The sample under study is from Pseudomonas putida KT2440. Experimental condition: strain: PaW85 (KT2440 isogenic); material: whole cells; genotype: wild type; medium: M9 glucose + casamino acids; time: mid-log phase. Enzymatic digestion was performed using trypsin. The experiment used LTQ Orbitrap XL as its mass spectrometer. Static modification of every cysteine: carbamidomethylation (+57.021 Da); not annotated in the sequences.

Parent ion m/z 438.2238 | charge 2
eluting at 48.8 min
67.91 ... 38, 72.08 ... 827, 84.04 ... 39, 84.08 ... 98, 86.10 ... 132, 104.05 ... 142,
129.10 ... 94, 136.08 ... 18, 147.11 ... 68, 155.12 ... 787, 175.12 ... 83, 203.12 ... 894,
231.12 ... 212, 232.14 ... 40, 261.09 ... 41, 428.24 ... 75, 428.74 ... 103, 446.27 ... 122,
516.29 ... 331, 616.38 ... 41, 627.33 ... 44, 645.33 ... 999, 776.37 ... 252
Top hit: VMEGNLGR
Estimated probability: 99%
Precursor error: -0.0 ppm; Explained intensity: 74%; Neutral mass: 874.433 Da
Marked peaks:
ion	m/z
y1	175.12
y2	232.14
y5	516.29
y6	645.33
y7	776.37
b2	231.12
y6-18	627.33
a2	203.12
ME internal	261.09
immonium V	72.08
immonium E-18	84.04
immonium L/I	86.10
immonium M	104.05